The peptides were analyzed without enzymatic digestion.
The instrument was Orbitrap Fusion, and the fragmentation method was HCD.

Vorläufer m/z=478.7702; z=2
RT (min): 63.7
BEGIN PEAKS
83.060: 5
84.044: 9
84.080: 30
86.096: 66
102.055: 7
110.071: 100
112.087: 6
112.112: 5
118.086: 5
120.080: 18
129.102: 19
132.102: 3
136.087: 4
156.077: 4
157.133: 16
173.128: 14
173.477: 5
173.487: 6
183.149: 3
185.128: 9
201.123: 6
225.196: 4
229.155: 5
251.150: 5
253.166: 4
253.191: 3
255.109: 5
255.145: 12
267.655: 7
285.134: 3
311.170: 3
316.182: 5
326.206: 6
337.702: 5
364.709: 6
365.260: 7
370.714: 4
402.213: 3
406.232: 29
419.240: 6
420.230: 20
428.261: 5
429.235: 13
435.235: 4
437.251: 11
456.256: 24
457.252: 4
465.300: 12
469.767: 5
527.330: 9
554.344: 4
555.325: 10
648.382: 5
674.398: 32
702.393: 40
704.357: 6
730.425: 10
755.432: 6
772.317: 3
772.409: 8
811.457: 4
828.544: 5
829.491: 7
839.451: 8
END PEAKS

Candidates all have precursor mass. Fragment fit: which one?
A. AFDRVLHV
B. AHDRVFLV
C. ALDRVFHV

Candidate C.

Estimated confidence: firm
Labelled peaks: 110.07 immonium H; 86.10 immonium L/I; 702.39 b6; 674.40 a6; 456.26 b4; 420.23 b7²⁺; 120.08 immonium F; 157.13 a2; 255.15 y2; 555.33 b5; 185.13 b2; 527.33 a5; 772.41 y6; 839.45 b7; 112.09 immonium R-NH3; 469.77 prec-H2O²⁺; 428.26 a4; 118.09 y1; 811.46 a7; 285.13 internal FH; 402.21 y3